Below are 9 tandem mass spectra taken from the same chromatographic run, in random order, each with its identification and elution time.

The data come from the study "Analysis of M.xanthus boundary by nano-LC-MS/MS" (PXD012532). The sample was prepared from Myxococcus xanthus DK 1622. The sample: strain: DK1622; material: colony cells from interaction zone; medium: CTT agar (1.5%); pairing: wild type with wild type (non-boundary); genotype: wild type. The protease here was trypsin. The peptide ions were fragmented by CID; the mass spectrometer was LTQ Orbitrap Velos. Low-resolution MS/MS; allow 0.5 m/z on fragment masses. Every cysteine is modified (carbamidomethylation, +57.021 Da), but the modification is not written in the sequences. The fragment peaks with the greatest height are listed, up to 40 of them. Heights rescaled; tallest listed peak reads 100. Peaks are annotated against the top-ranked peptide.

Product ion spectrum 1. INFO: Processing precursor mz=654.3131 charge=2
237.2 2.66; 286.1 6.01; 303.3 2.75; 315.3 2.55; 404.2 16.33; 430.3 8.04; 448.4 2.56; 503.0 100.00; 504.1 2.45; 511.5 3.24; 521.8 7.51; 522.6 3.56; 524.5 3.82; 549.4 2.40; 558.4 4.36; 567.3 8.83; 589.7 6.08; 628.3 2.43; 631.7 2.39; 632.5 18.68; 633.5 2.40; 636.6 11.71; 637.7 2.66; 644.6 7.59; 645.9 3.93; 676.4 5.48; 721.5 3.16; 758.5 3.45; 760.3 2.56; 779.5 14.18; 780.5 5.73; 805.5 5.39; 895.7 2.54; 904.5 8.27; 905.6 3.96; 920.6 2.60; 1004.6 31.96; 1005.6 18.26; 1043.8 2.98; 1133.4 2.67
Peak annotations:
303.3,y2
404.2,y3
632.5,y5
779.5,y6
1004.6,y8
503.0,y8++
567.3,y9++
676.4,b6
805.5,b7
904.5,b8
1005.6,b9
286.1,b3-H2O
633.5,y5 M+1
780.5,y6 M+1
905.6,b8 M+1
Candidate: SSEPQFEVTQR
Conf.: confident, 99%
tR = 50.5 min

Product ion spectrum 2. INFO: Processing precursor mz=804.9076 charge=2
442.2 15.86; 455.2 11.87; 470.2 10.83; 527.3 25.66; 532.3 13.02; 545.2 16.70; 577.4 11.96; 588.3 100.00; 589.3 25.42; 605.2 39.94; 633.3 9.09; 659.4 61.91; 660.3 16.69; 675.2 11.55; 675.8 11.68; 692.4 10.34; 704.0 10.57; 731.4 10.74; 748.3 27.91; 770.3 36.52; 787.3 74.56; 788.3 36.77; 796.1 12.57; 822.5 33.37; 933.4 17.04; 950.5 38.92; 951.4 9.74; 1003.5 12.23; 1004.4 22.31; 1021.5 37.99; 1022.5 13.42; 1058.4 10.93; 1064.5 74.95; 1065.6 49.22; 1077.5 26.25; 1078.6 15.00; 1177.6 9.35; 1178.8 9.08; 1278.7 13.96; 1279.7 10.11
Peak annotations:
588.3,y6
822.5,y8
950.5,y9
1064.5,y10
1177.6,y11
1278.7,y12
704.0,y13++
545.2,b5
787.3,b7
1021.5,b9
527.3,b5-H2O
1003.5,b9-H2O
1004.4,b9-NH3
659.4,y7 or b6
933.4,b8-NH3 or y9-NH3
796.1,precursor-H2O++
589.3,y6 M+1
788.3,b7 M+1
951.4,y9 M+1
1022.5,b9 M+1
1065.6,y10 M+1
1279.7,y12 M+1
Candidate: AMQTINQYAPATATK
Conf.: confident, 99%
tR = 54.2 min

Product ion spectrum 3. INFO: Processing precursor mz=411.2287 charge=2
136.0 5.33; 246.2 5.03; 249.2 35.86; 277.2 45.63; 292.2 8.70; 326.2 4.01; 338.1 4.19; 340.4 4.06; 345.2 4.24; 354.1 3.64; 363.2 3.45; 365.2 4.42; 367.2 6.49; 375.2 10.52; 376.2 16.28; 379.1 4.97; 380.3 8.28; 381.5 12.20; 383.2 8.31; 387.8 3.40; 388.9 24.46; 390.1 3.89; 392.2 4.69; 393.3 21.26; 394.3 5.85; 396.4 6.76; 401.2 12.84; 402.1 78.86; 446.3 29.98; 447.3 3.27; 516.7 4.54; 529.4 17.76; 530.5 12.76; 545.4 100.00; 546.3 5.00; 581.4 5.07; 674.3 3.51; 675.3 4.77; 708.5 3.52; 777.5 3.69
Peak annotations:
246.2,y2
375.2,y3
446.3,y4
545.4,y5
708.5,y6
277.2,b2
376.2,b3
447.3,b4
249.2,a2
402.1,precursor-H2O++
136.0,Y immonium
546.3,y5 M+1
Candidate: LYVAEAR
Conf.: confident, 99%
tR = 41.7 min

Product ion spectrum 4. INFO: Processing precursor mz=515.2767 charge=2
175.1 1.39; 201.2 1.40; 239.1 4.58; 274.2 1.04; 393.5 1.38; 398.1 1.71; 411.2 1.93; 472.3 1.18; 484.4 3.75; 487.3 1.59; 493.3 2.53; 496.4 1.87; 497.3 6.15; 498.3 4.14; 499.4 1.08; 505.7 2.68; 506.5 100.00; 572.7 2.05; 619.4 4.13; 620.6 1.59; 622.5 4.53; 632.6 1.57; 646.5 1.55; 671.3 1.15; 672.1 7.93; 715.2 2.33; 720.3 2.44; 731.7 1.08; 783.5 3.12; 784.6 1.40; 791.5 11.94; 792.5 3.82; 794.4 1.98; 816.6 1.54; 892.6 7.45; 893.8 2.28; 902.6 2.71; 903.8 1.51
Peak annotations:
619.4,y5
791.5,y7
892.6,y8
239.1,b2
411.2,b4
506.5,precursor-H2O++
620.6,y5 M+1
792.5,y7 M+1
893.8,y8 M+1
Candidate: HTGDFAILR
Conf.: probable, 95%
tR = 58.6 min

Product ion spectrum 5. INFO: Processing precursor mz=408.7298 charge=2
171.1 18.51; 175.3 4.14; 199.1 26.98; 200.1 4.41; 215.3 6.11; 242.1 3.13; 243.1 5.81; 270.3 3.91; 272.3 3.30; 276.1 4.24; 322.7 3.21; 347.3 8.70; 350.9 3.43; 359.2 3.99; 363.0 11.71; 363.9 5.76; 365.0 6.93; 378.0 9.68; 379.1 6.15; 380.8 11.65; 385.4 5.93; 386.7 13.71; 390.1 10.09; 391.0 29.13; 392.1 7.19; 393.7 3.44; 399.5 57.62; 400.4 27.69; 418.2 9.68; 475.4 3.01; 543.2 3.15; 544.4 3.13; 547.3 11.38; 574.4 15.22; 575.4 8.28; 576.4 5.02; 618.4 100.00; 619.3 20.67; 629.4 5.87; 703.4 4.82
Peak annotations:
175.3,y1
276.1,y2
347.3,y3
418.2,y4
547.3,y5
703.4,y7
171.1,b2
270.3,b3
629.4,y6-NH3
242.1,a3
399.5,precursor-H2O++
Candidate: LGVEAATR
Conf.: confident, 99%
tR = 29.7 min

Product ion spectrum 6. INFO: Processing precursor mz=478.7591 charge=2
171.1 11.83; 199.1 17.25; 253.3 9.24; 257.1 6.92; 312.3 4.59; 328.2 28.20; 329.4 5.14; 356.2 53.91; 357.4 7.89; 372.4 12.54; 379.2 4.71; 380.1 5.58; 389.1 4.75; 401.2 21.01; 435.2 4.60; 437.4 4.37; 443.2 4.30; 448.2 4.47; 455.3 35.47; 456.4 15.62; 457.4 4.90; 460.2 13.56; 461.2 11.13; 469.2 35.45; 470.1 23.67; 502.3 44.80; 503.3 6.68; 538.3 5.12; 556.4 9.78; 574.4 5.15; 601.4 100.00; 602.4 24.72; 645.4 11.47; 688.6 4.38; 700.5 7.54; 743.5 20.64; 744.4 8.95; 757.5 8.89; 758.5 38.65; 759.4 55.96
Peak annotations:
401.2,y3
502.3,y4
601.4,y5
700.5,y6
757.5,y7
379.2,y7++
443.2,y9++
257.1,b4
356.2,b5
455.3,b6
556.4,b7
437.4,b6-H2O
538.3,b7-H2O
328.2,a5
357.4,b5 M+1
503.3,y4 M+1
602.4,y5 M+1
Candidate: AGAGVVTPER
Conf.: confident, 99%
tR = 36.1 min

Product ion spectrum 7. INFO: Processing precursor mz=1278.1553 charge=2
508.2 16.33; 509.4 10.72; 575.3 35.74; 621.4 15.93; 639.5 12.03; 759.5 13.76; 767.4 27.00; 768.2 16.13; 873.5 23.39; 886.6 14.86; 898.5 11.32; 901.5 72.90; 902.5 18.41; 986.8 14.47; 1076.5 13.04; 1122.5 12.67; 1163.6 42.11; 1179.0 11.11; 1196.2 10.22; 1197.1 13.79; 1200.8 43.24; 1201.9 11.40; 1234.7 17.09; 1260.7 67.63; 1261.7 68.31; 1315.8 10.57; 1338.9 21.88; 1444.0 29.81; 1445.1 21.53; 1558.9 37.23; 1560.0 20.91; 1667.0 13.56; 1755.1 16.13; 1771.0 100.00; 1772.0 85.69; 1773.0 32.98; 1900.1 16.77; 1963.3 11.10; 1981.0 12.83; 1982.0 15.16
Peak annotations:
759.5,y7
873.5,y8
986.8,y9
1200.8,y11
1315.8,y12
1444.0,y13
1558.9,y14
1771.0,y16
1900.1,y17
1122.5,y20++
1179.0,y21++
639.5,b6-NH3
767.4,b7-H2O
768.2,b7-H2O M+1
1201.9,y11 M+1
1445.1,y13 M+1
1560.0,y14 M+1
1772.0,y16 M+1
Candidate: QAIETLEPDDKDTLLNQVNAAEK
Conf.: confident, 99%
tR = 72.7 min

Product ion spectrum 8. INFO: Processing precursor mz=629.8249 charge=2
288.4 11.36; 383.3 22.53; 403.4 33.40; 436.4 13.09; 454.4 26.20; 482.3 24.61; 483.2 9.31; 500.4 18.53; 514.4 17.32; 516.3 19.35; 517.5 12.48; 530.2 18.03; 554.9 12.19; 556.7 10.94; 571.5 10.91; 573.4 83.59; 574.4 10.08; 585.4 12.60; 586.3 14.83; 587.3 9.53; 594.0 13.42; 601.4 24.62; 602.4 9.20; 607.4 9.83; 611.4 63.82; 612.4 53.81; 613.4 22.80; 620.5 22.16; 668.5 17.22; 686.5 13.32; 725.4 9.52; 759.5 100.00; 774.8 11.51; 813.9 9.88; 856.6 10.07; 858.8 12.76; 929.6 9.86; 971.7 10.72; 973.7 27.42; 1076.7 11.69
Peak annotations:
288.4,y2
403.4,y3
516.3,y4
573.4,y5
759.5,y6
858.8,y7
973.7,y8
500.4,b5
686.5,b6
856.6,b8
971.7,b9
383.3,b4-H2O
482.3,b5-H2O
668.5,b6-H2O
725.4,b7-H2O
483.2,b5-H2O M+1
574.4,y5 M+1
Candidate: EGVDVWGIDLR
Conf.: confident, 99%
tR = 89.8 min

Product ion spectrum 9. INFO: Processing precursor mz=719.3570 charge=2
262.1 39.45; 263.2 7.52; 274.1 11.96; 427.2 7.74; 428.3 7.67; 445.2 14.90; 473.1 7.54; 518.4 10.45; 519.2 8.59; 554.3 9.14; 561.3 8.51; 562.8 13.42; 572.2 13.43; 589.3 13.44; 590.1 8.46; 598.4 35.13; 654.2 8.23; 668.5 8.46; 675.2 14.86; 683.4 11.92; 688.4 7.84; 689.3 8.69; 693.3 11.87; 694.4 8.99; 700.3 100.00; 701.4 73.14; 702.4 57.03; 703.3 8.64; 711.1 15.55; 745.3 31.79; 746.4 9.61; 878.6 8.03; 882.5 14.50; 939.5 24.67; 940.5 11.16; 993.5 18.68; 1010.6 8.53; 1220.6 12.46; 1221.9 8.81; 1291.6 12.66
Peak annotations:
445.2,y4
688.4,y7
745.3,y8
882.5,y9
939.5,y10
1010.6,y11
562.8,y12++
598.4,y13++
693.3,b7
993.5,b11
561.3,b12++
1220.6,b13
1291.6,b14
427.2,y4-H2O
589.3,y13-H2O++
746.4,y8 M+1
940.5,y10 M+1
Candidate: IEANAGHGGADQVAK
Conf.: confident, 99%
tR = 32.8 min